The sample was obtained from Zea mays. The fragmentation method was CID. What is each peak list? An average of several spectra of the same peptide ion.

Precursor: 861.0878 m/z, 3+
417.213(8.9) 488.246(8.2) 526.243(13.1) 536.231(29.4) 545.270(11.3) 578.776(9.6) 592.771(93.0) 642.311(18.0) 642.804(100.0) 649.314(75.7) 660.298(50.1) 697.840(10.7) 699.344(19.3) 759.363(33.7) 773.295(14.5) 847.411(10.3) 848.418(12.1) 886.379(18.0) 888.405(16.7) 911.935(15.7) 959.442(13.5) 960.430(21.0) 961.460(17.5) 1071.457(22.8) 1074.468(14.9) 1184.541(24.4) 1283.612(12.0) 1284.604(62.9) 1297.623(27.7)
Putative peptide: RDEDEQLGQLLPLDAEVN[Deamidated]GAAGGGR
Estimated confidence: 99%
Lower-ranked matches: none in contention
Modifications: deamidation on N18
Molecular formula: C106H173N33O42
Calculated monoisotopic mass: 2580.2416 Da
Backbone bonds with an ion: 14 of 24
Order taken from the database: R1-Q6, G8-Q9, A21-R25
What each peak is:
y5 417.213
y6 488.246
PLDAE internal 526.243
b9++ 536.231
y7 545.270
b10++ 592.771
y14++ 642.804
b11++ 649.314
y8 660.298
b12++ 697.840
y15++ 699.344
y9 759.363
b6 773.295
b15++ 847.411
y18++ 848.418
b7 886.379
y10 888.405
b16++ 911.935
y11 959.442
b17++ 961.460
b9 1071.457
y12 1074.468
b10 1184.541
y14 1284.604
b11 1297.623